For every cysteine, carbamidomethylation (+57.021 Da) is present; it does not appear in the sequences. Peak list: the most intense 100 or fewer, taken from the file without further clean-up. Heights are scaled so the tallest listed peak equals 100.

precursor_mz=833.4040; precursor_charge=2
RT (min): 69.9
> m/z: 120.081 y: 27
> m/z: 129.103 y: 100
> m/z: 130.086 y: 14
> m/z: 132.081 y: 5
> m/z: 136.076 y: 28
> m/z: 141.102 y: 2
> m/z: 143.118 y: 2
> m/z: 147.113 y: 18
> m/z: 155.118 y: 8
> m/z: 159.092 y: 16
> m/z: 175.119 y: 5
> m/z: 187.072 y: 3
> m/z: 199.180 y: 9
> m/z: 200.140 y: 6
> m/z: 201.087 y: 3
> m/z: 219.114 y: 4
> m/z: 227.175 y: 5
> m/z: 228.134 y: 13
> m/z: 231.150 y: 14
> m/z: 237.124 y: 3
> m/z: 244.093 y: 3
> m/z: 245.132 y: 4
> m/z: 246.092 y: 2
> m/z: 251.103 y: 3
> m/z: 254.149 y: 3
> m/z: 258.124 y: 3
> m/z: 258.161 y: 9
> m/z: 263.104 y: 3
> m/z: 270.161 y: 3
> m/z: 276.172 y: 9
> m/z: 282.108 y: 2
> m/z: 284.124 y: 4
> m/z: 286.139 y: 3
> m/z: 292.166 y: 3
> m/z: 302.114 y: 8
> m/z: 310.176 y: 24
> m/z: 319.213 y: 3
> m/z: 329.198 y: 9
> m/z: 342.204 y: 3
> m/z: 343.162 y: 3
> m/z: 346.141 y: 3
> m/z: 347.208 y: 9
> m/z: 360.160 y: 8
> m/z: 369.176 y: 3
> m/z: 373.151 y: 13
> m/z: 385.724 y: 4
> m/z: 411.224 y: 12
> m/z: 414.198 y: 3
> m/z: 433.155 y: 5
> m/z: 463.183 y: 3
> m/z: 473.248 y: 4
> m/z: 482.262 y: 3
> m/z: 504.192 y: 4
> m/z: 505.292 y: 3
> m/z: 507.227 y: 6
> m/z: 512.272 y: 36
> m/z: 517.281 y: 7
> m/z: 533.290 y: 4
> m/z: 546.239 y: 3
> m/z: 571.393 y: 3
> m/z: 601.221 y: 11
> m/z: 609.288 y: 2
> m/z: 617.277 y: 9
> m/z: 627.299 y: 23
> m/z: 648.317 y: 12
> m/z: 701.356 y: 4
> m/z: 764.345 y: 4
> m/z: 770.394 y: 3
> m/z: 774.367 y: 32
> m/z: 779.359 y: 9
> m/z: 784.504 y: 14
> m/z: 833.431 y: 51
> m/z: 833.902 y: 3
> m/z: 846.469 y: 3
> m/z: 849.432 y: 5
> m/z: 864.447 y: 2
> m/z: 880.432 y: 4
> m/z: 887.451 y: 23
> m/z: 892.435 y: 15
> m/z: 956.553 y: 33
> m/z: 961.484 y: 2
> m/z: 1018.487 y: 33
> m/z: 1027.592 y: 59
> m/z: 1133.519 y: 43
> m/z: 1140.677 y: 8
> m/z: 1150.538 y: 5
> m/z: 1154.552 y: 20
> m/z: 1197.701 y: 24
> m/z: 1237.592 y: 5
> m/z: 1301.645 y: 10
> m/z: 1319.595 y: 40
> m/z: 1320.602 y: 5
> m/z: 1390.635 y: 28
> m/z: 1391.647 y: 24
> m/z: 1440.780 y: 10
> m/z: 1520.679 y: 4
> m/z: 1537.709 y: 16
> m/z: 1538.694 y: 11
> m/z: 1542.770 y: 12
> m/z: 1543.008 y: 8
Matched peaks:
y1 +K	147.113
y2 +Y	310.176
y3 +T	411.224
y4 +T	512.272
y5 +D	627.299
y6 +F	774.367
y7 +L	887.451
y8 +M	1018.487
y9 +D	1133.519
y10 +W	1319.595
y11 +A	1390.635
y12 +F	1537.709
b2 +KF	276.172
b3 +A	347.208
b4 +W	533.290
b5 +D	648.317
b6 +M	779.359
b7 +L	892.435
y1-H2O	129.103
y1-NH3	130.086
y2-H2O	292.166
y5-H2O	609.288
y12-NH3	1520.679
b2-H2O	258.161
b3-H2O	329.198
a3	319.213
a4	505.292
a7	864.447
int FA	219.114
int ML	245.132
int AW	258.124
int FD	263.104
int WD	302.114
int DML	360.160
int AWD	373.151
int WDM	433.155
int AWDM	504.192
int DMLF	507.227
int WDML	546.239
imm F	120.081
imm Y	136.076
imm W	159.092
y10 M+1	1320.602
y11 M+1	1391.647
ID: KFAWDMLFDTTYK
Probability correct: 99%
Next best: none in contention
PTMs: none; Formula: C80H112N16O21S; Monoisotopic mass: 1664.7909 Da; Mass error: +1.5 ppm; Share of listed intensity explained: 60%; Cleavages seen: 12 of 12; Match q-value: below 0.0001; Order not fixed by the main ion series: none

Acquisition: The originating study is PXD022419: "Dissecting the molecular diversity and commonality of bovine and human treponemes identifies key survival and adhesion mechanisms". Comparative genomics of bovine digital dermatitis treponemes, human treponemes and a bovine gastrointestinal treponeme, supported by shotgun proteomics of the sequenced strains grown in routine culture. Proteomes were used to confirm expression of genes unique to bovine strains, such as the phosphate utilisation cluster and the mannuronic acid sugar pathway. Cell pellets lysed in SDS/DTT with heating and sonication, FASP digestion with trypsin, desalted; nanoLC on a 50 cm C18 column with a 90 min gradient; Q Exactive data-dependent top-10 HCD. Conditions of this sample: organism: Treponema phagedenis; material: cell pellet. Proteins were subjected to digestion with trypsin. Mass spectrometer: Q Exactive.